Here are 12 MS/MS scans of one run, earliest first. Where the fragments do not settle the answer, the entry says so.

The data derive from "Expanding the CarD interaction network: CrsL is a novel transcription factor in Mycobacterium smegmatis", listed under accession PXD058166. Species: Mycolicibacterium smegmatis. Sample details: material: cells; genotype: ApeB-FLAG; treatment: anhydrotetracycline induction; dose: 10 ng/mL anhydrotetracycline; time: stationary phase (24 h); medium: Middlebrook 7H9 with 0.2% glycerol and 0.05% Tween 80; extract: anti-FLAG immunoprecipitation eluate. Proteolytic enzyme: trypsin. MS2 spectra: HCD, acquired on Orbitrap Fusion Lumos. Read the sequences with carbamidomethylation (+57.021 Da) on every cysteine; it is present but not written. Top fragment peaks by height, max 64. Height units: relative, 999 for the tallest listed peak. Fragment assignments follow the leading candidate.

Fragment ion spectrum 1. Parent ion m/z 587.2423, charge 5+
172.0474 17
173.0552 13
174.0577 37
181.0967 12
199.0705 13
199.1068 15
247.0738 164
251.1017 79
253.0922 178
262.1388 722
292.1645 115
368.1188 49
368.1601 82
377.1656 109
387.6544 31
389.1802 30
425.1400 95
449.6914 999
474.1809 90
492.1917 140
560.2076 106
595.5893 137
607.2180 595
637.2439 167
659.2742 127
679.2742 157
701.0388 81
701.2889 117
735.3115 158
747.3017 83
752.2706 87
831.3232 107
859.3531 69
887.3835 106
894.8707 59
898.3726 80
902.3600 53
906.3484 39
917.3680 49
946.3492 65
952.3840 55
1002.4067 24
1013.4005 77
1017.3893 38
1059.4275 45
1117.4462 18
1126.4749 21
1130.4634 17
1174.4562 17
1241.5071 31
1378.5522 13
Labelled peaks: nothing assigned
First choice: unknown
Observed mass: 2931.175 Da

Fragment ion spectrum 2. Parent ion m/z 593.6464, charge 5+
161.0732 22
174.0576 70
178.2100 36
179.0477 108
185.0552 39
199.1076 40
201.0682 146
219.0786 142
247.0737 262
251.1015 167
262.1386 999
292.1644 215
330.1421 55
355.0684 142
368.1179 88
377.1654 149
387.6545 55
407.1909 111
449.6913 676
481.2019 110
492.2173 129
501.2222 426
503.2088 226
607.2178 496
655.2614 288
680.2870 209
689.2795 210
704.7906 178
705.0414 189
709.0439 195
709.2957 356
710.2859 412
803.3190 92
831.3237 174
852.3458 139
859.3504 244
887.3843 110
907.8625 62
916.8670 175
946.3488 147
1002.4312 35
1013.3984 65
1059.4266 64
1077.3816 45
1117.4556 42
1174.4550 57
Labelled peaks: nothing assigned
First choice: no confident match
Observed mass: 2963.196 Da

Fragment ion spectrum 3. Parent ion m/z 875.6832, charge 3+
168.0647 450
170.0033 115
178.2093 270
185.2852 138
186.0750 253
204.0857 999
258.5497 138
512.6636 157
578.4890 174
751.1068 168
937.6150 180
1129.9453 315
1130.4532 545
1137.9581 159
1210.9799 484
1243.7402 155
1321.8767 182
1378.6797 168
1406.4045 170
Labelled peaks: nothing assigned
First choice: unassigned
Observed mass: 2624.028 Da

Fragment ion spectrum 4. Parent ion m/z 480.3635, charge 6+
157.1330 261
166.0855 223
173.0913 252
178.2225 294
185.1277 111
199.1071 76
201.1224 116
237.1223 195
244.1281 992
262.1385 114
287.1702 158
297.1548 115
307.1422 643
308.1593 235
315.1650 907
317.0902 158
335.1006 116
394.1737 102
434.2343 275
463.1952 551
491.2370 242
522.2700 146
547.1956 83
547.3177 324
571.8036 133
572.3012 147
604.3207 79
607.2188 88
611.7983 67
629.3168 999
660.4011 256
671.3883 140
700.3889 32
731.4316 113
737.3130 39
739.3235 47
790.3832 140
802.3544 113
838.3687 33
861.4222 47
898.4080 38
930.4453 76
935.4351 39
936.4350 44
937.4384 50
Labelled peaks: nothing assigned
First choice: no peptide assigned
Observed mass: 2876.137 Da

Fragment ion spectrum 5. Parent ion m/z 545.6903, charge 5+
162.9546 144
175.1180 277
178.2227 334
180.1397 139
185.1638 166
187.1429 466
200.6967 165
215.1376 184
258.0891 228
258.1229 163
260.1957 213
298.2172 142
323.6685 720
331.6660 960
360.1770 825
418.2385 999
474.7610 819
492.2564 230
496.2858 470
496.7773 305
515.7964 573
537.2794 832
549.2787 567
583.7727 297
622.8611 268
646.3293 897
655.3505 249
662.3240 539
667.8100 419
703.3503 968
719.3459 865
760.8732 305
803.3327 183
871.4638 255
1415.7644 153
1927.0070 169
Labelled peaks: y3 2+ 187.1429, y2 260.1957, y9 2+ 515.7964, y11 2+ 622.8611, y16 2+ 871.4638
First choice: LFHSSEPGKPVDDATITVDRDAILK
Confidence: about even
Observed mass: 2723.415 Da

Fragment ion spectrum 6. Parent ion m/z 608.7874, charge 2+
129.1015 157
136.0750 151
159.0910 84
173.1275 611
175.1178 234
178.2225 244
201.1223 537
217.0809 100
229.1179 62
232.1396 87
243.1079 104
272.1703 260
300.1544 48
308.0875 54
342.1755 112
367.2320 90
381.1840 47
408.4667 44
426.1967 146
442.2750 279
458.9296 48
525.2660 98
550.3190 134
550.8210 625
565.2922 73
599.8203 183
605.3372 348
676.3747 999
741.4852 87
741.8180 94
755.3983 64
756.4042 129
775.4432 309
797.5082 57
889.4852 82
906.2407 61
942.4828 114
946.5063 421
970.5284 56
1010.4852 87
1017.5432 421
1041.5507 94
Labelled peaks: nothing assigned
First choice: not identified
Observed mass: 1215.560 Da
Seems to contain ions of: SLAGNVAYGLPR [z=2] - y1 175.1178, b2 201.1223, y2 272.1703, y4 442.2750, y5 605.3372, y6 676.3747, y7 775.4432, y8 889.4852, y9 946.5063, y10 1017.5432

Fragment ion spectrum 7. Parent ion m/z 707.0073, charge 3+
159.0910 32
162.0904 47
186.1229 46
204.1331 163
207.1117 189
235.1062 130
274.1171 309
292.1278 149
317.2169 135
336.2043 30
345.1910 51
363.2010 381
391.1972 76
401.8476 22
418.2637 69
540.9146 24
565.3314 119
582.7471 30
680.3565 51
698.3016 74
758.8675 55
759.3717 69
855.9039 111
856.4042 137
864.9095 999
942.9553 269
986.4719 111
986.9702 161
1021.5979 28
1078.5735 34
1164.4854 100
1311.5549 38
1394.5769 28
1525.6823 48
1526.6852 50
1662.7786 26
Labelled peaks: nothing assigned
First choice: not identified
Observed mass: 2118.000 Da

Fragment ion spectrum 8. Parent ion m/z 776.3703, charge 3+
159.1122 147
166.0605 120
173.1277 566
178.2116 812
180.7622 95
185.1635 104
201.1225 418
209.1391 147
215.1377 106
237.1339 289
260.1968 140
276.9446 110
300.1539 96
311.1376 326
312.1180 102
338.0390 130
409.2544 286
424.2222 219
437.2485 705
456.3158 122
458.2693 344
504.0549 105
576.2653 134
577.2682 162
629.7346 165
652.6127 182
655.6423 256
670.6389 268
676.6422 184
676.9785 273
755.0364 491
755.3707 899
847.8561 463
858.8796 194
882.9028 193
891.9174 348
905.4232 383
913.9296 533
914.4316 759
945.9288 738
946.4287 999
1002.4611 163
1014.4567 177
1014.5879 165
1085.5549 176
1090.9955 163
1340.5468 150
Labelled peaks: nothing assigned
First choice: none found
Observed mass: 2326.089 Da

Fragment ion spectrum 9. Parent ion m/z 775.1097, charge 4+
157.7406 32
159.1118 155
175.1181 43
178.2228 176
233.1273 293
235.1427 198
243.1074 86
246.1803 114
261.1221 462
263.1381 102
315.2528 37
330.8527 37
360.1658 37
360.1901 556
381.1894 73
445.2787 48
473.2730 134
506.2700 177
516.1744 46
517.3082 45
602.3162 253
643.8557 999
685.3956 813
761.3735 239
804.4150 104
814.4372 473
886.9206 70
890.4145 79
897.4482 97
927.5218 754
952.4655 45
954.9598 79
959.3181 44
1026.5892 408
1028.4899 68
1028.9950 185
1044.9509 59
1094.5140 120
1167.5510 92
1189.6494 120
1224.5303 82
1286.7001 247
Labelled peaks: b3 243.1074, y2 246.1803, y13 2+ 804.4150, y15 2+ 897.4482, y16 2+ 954.9598, y17 2+ 1028.4899, y19 2+ 1167.5510
First choice: AGNYTEQFMFDADNRPAFTEFRQDVK
Confidence: highly likely
Molecular formula: C137H197N37O44S
Monoisotopic mass: 3096.4036 Da
Observed mass: 3096.410 Da
Likely interfering peptide: YVPYVIEPAAGLTR [z=2] - y1 175.1181, b2 263.1381, b3 360.1901, y5 517.3082, y7 685.3956, y8 814.4372, y9 927.5218, y10 1026.5892, y11 1189.6494, y12 1286.7001

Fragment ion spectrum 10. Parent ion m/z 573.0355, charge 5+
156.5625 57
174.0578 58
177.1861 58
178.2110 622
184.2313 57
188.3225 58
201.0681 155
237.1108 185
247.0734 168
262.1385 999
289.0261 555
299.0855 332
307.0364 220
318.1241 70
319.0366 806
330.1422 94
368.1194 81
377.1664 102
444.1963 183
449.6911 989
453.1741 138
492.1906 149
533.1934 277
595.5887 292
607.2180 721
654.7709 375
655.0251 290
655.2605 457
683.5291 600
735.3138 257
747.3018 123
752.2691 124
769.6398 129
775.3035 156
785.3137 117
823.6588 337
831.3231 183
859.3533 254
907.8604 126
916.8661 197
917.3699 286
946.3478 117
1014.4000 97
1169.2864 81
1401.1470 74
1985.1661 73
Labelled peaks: nothing assigned
First choice: no peptide assigned
Observed mass: 2860.141 Da

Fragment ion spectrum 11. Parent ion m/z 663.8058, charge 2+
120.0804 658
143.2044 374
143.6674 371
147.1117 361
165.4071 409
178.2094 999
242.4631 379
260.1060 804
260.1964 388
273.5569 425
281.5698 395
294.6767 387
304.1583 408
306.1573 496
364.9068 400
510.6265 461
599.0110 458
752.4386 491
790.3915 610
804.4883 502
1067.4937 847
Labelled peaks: nothing assigned
First choice: not identified
Observed mass: 1325.597 Da

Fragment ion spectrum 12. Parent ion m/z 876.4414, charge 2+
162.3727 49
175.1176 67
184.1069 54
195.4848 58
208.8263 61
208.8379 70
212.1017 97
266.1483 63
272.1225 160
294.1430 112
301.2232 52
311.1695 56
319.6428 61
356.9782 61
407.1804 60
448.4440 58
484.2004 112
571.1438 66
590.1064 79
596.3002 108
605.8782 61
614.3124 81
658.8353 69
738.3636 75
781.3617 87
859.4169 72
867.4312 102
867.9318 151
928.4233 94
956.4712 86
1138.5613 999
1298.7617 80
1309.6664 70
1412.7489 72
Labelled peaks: y1 175.1176, b2-H2O 212.1017, int VDG 272.1225, b3-H2O 311.1695, b5-NH3 484.2004, b6-H2O 596.3002, b6 614.3124, y6 781.3617, p-H2O 2+ 867.4312, p-NH3 2+ 867.9318, y7 928.4233, y9 1138.5613
First choice: QTVDGLPLFSAFWDR
Confidence: highly likely
Molecular formula: C82H118N20O23
Monoisotopic mass: 1750.8679 Da
Observed mass: 1750.868 Da